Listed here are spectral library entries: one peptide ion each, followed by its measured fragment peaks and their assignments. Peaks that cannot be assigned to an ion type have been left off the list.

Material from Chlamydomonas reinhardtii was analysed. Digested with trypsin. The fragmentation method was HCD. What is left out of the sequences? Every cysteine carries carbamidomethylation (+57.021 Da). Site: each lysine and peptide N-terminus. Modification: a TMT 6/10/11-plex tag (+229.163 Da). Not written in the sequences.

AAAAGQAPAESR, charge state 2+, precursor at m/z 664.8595
158.092:19 [y1-NH3+] 169.097:24 [internal-AP] 175.118:100 [y1+] 230.170:80 [cleaved tag] 245.123:15 [y2-NH3+] 262.150:85 [y2+] 273.211:28 [a1+] 298.138:22 [internal-PAE] 301.206:49 [b1+] 344.248:15 [a2+]
372.242:32 [b2+] 443.280:35 [b3+] 514.316:33 [b4+] 542.254:18 [y5-NH3+] 559.281:19 [y5+] 571.339:22 [b5+] 630.321:7 [y6+] 655.853:7 [parent-H2O++] 699.397:62 [b6+] 770.433:68 [b7+]
815.398:24 [y8+] 886.437:21 [y9+] 957.468:33 [y10+] 1028.507:31 [y11+]
Confidence: 99%

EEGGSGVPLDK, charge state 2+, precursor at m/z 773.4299
230.169:67 [cleaved tag] 326.170:4 [internal-PLD] 331.216:15 [a1+] 359.211:26 [b1+] 376.274:89 [y1+] 460.258:8 [a2+] 488.253:22 [b2+] 491.301:17 [y2+] 545.276:8 [b3+] 602.296:11 [b4+]
604.384:4 [y3+] 661.335:7 [a5+] 689.328:13 [b5+] 701.437:100 [y4+] 718.352:3 [a6+] 728.340:6 [b6-H2O+] 746.349:61 [b6+] 764.421:10 [parent-H2O++] 800.505:3 [y5+] 817.422:41 [a7+]
827.409:3 [b7-H2O+] 845.417:72 [b7+] 857.527:8 [y6+] 944.556:5 [y7+] 1001.579:5 [y8+] 1055.555:6 [b9+] 1058.599:10 [y9+] 1169.631:3 [y10-H2O+] 1170.579:30 [b10+] 1187.642:7 [y10+]
Confidence: 99%

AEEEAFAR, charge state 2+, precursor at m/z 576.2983
112.087:15 [imm. R-NH3] 120.081:70 [imm. F] 158.092:30 [y1-NH3+] 175.118:100 [y1+] 229.129:18 [y2-NH3+] 230.169:91 [cleaved tag] 273.211:18 [a1+] 301.206:16 [b1+] 376.196:8 [y3-NH3+] 430.249:21 [b2+]
464.259:35 [y4+] 559.291:34 [b3+] 593.303:16 [y5+] 660.338:19 [a4+] 688.332:65 [b4+] 722.343:19 [y6+] 759.369:100 [b5+] 878.442:15 [a6+] 906.434:29 [b6+]
Confidence: 99%